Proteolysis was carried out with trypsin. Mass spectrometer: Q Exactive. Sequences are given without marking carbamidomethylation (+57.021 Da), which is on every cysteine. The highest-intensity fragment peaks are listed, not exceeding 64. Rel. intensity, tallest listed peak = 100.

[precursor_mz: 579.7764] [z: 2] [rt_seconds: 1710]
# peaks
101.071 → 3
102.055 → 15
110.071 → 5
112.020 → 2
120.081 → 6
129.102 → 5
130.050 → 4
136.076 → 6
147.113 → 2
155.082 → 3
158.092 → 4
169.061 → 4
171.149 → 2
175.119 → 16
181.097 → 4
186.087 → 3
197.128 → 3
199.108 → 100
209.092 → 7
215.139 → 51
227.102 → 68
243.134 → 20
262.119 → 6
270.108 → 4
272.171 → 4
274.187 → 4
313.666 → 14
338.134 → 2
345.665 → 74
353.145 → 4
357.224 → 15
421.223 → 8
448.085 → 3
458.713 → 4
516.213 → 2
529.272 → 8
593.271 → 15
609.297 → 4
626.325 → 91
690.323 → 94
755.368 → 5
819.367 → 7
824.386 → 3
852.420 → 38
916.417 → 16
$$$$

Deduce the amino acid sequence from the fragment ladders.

The precursor is at m/z 579.7764, its charge is 2+, and its neutral mass is 1157.538 Da.

From a start of water plus a proton (19.018), the y ions read from the C-terminal end:
y1 175.119: +156.101 = R
y2 274.187: +99.068 = V
y3 421.223: +147.036 = M(+15.99)
y5 593.271: +172.048 = possibly D + G (order not shown)
y6 690.323: +97.052 = P
y7 819.367: +129.044 = E
y8 916.417: +97.050 = P
Spacing between the final y ion and MH+: 242.13 = possibly E + L/I, or K + N (order not shown)

Partial sequence: {242.13}PEP{172.048}M(+15.99)VR.

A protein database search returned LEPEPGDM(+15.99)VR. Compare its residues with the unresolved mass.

242.13 = LE (calculated 242.127)
172.048 = GD (calculated 172.048)
The peptide's calculated mass is 1157.539 Da.

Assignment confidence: very strong, 99%
Fragment matches:
m/z 102.055: Imm-E
m/z 155.082: int PG
m/z 158.092: y1-NH3
m/z 175.119: y1
m/z 199.108: int EP-CO
m/z 209.092: int EP-H2O
m/z 215.139: a2
m/z 227.102: int EP
m/z 243.134: b2
m/z 270.108: int PGD
m/z 274.187: y2
m/z 313.666: y6-CH4SO++
m/z 345.665: y6++
m/z 357.224: y3-CH4SO
m/z 421.223: y3
m/z 458.713: y8++
m/z 516.213: int PGDM(+15.99)V
m/z 529.272: y5-CH4SO
m/z 593.271: y5
m/z 626.325: y6-CH4SO
m/z 690.323: y6
m/z 755.368: y7-CH4SO
m/z 819.367: y7
m/z 852.420: y8-CH4SO
m/z 916.417: y8